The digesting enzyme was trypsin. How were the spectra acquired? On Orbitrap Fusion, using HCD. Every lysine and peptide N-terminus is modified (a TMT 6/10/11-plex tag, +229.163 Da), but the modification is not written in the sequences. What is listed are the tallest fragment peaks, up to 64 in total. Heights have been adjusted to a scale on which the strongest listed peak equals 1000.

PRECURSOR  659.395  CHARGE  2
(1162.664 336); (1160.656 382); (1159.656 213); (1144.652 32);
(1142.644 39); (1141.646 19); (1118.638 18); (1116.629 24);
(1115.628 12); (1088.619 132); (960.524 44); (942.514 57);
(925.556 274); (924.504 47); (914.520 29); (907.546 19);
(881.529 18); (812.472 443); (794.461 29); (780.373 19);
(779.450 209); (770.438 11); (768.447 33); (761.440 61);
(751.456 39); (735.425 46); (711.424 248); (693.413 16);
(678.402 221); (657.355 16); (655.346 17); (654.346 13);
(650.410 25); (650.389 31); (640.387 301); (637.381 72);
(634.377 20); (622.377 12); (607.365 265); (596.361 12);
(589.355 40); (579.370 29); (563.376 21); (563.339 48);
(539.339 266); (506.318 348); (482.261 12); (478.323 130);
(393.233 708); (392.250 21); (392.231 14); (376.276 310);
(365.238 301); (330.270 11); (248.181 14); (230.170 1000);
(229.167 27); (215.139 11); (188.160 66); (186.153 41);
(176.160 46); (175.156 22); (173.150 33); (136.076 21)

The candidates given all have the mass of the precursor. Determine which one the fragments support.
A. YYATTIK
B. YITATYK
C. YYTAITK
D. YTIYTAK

Choose B, YITATYK. Matched b and y ions by option: 4 for A, 12 for B, 5 for C and 7 for D.

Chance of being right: 99%
Annotation: imm Y 136.076, int. IT 215.139, intact tag 230.170, a1 365.238, y1 376.276, b1 393.233, a2 478.323, b2 506.318, y2 539.339, a3 579.370, b3-H2O 589.355, b3 607.365, y3-H2O 622.377, y3 640.387, precursor-H2O 2+ 650.389, a4 650.410, b4 678.402, y4-H2O 693.413, y4 711.424, a5 751.456, b5-H2O 761.440, b5 779.450, y5-H2O 794.461, y5 812.472, y6-H2O 907.546, a6 914.520, b6-H2O 924.504, y6 925.556, b6 942.514